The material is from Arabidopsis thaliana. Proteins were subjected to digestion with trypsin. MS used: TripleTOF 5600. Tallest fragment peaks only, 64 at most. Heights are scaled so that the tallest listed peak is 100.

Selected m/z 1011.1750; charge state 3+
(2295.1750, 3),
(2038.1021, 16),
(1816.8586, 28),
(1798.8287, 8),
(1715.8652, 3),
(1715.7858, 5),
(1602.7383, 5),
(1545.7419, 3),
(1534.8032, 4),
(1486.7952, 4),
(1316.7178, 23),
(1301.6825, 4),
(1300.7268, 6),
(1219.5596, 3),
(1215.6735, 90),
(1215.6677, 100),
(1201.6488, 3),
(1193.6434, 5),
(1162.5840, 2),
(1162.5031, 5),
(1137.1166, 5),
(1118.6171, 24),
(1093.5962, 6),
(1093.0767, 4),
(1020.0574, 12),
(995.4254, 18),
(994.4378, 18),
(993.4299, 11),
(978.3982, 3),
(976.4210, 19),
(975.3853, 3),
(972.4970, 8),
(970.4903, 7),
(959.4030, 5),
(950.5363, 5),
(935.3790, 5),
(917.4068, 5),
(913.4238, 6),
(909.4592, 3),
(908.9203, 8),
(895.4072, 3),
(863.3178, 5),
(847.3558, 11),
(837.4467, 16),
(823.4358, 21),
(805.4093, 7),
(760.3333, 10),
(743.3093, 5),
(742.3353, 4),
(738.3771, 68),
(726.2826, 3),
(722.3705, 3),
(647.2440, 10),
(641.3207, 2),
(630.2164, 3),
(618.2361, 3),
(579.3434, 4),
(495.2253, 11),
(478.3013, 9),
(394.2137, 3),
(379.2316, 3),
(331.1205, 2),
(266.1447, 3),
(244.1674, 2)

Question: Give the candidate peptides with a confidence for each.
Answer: {"SENANMLSFPAGPASAGITPPAIVPPNGEPK": "almost certain"}

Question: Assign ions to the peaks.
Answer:
- y2, 244.1674
- b3, 331.1205
- int(PPAI), 379.2316
- int(PPAIV), 478.3013
- b6-NH3, 630.2164
- y6, 641.3207
- b6, 647.2440
- y7, 738.3771
- b7-NH3, 743.3093
- b7, 760.3333
- y8, 837.4467
- b8, 847.3558
- y9, 950.5363
- b9-H2O, 976.4210
- b9, 994.4378
- y23^2+, 1093.0767
- y11, 1118.6171
- b11, 1162.5031
- y12, 1215.6735
- b12, 1219.5596
- y13, 1316.7178
- b17, 1602.7383
- b18, 1715.7858
- b19-H2O, 1798.8287
- b19, 1816.8586
- y22, 2038.1021